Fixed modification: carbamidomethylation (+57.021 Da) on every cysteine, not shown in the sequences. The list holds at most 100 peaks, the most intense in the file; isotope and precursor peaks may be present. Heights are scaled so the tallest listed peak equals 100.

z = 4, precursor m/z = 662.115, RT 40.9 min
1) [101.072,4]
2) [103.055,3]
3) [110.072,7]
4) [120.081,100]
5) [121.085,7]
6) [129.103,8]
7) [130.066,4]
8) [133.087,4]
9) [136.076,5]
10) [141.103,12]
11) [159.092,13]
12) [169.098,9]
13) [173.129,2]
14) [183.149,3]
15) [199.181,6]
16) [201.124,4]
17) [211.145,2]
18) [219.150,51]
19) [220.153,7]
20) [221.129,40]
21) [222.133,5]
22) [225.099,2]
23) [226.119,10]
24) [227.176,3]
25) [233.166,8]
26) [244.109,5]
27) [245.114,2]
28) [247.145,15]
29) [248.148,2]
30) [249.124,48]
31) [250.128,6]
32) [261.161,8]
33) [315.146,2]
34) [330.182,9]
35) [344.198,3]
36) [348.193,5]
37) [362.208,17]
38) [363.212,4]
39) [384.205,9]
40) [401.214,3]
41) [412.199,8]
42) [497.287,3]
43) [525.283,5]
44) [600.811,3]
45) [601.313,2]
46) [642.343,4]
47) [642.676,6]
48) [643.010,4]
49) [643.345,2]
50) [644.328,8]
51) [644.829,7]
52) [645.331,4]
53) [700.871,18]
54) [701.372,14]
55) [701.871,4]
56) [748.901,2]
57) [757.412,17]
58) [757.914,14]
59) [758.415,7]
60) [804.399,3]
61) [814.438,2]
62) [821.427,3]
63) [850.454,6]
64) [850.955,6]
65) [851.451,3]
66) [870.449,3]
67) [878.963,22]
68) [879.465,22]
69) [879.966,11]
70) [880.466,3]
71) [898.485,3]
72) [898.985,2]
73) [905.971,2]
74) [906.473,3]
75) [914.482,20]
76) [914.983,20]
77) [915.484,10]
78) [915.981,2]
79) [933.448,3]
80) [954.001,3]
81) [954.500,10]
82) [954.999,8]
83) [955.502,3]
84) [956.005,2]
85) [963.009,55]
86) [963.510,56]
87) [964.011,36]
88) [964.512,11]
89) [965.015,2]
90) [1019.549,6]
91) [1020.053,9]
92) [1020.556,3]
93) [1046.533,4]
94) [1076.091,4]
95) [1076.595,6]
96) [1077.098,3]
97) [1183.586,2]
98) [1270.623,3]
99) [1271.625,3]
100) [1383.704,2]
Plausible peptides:
1) FVTFLLPAGWILSHLETYRRPE: 99%
Calculated mass: 2644.4166 Da
Matched intensity: 95%
Backbone bonds with an ion: 14 of 21
Protein's organism: Homo sapiens
Order taken from the database: F1-V2, H14-E16, T17-R19, R20-E22
Ion assignments:
401.214  y3
821.427  y6
600.811  y9^2
644.328  y10^2
700.871  y11^2
757.412  y12^2
850.454  y13^2
878.963  y14^2
914.482  y15^2
963.009  y16^2
642.343  y16^3
1019.549  y17^2
1076.091  y18^2
247.145  b2
348.193  b3
804.399  y6-NH3
933.448  y7-NH3
1046.533  y8-NH3
1183.586  y9-NH3
1270.623  y10-NH3
1383.704  y11-NH3
748.901  y12-NH3^2
870.449  y14-NH3^2
905.971  y15-NH3^2
954.001  y16-H2O^2
954.500  y16-NH3^2
330.182  b3-H2O
219.150  a2
141.103  int PA-CO
169.098  int PA
173.129  int VT-CO
183.149  int LP-CO
199.181  int LL-CO
201.124  int VT
211.145  int LP
221.129  int TF-CO
225.099  int SH
226.119  int PAG
227.176  int LL
233.166  int FL-CO
244.109  int GW
249.124  int TF
261.161  int FL
315.146  int AGW
344.198  int TFL-H2O
362.208  int TFL
412.199  int PAGW
525.283  int PAGWI
110.072  immonium H
120.081  immonium F
136.076  immonium Y
159.092  immonium W
121.085  immonium F iso1
220.153  a2 iso1
222.133  int TF-CO iso1
248.148  b2 iso1
250.128  int TF iso1
363.212  int TFL iso1
601.313  y9^2 iso1
642.676  y16^3 iso1
643.010  y16^3 iso2
643.345  y16^3 iso3
644.829  y10^2 iso1
645.331  y10^2 iso2
701.372  y11^2 iso1
701.871  y11^2 iso2
757.914  y12^2 iso1
758.415  y12^2 iso2
850.955  y13^2 iso1
851.451  y13^2 iso2
879.465  y14^2 iso1
879.966  y14^2 iso2
880.466  y14^2 iso3
906.473  y15-NH3^2 iso1
914.983  y15^2 iso1
915.484  y15^2 iso2
915.981  y15^2 iso3
954.999  y16-NH3^2 iso1
955.502  y16-NH3^2 iso2
956.005  y16-NH3^2 iso3
963.510  y16^2 iso1
964.011  y16^2 iso2
964.512  y16^2 iso3
1020.053  y17^2 iso1
1020.556  y17^2 iso2
1076.595  y18^2 iso1
1077.098  y18^2 iso2
1271.625  y10-NH3 iso1

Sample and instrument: Source organism: Homo sapiens. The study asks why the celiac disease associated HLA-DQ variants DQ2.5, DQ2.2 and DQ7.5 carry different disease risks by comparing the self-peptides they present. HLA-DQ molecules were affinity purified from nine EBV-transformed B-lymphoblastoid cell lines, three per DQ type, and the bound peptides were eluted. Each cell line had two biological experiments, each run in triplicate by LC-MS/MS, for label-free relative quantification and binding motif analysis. Conditions of this sample: strain: EBV-transformed B-lymphoblastoid cell line; material: cells; medium: RPMI with 10% fetal calf serum; extract: HLA-DQ bound peptides, anti-DQ affinity purification and acid elution; method: nano-LC C18, Q Exactive data-dependent acquisition, positive mode. Spectra were acquired by HCD fragmentation.